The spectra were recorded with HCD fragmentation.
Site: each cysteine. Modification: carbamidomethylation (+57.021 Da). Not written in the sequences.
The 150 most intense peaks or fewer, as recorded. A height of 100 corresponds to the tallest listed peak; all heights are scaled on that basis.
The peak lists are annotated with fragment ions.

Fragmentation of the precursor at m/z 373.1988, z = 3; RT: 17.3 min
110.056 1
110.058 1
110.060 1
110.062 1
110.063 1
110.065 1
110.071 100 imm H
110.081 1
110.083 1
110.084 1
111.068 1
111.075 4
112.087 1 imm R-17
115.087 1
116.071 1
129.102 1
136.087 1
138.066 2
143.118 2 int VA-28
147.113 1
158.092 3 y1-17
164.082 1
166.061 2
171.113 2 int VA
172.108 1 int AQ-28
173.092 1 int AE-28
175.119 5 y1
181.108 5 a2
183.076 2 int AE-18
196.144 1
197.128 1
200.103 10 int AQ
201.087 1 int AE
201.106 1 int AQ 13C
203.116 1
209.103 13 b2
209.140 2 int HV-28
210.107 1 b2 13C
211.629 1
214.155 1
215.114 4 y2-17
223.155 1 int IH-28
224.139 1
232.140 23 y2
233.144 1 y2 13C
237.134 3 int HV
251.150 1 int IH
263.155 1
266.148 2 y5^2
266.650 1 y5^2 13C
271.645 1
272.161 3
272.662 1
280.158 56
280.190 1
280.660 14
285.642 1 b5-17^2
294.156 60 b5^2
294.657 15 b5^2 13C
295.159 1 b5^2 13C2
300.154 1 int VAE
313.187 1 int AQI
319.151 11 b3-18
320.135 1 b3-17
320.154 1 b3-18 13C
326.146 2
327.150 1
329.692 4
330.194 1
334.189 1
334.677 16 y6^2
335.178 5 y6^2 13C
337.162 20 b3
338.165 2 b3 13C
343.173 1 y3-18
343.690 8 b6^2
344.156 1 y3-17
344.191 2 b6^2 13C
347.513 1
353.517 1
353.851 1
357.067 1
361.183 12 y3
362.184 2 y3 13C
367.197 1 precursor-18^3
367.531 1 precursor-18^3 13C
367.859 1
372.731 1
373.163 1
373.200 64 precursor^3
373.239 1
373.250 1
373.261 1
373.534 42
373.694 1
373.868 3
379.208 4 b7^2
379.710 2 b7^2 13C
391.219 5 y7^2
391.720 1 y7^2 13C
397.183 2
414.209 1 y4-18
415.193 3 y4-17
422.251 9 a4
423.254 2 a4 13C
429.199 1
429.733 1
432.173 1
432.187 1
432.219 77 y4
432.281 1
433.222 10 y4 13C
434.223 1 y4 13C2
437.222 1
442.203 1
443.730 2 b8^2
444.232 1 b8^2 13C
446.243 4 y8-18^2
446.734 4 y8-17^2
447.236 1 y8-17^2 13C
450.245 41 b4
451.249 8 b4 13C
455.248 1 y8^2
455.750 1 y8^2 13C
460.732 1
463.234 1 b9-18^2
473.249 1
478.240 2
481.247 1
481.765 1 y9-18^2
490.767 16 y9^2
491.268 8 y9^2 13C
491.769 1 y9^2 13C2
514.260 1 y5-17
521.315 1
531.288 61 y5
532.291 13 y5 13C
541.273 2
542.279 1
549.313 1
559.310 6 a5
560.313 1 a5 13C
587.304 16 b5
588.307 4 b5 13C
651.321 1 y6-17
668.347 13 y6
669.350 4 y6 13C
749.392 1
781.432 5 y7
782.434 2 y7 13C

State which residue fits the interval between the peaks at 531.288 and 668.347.
With a residue mass of 137.059, histidine (H) matches the gap of 137.059.

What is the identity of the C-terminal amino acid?
Arginine, written R.

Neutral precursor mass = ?
The expression (m/z − 1.00728) × 3 evaluates to 1116.575 Da.

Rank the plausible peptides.
  HAQIHVAEGR 99%

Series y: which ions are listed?
y1, y2, y3, y4, y5, y6, y7, y8 and y9.